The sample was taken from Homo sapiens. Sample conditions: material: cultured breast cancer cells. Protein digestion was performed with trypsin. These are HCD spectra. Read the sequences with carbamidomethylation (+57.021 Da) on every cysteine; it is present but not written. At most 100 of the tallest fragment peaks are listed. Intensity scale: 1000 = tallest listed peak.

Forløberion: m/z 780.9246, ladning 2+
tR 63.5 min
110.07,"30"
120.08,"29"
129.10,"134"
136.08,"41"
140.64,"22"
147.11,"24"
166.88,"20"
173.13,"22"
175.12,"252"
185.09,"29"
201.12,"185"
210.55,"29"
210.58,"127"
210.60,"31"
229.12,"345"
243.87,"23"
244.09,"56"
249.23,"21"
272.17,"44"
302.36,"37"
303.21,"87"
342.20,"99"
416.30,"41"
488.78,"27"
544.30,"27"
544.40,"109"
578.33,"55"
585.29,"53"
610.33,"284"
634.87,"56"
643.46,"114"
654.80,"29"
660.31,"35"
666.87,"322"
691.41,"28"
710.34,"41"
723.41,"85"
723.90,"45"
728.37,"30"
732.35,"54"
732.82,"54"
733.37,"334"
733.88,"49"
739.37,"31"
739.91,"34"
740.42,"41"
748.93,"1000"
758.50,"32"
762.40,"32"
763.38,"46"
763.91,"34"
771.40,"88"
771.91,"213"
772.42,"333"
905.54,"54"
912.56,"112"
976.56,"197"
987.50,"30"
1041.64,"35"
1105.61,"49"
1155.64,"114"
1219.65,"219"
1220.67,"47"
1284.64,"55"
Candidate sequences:
- DLINEAM(+15.99)DVKLKR: 0.99
Modified residues: oxidation on M7
Matched intensity: 70%
Cleavages seen: 12 of 12
Protein's organism: Homo sapiens
Precursor neutral mass: 1559.835 Da
Fragment matches:
mz,ion
175.12,y1
303.21,y2
416.30,y3
544.40,y4
643.46,y5
758.50,y6
905.54,y7
976.56,y8
488.78,y8++
1105.61,y9
1219.65,y10
610.33,y10++
666.87,y11++
723.41,y12++
229.12,b2
342.20,b3
585.29,b5
912.56,y8-CH4SO
544.30,y9-H2O++
578.33,y10-CH4SO++
634.87,y11-CH4SO++
691.41,y12-CH4SO++
739.37,b7-CH4SO
201.12,a2
748.93,parent-CH4SO++
771.91,parent-H2O++
772.42,parent-NH3++
244.09,int NE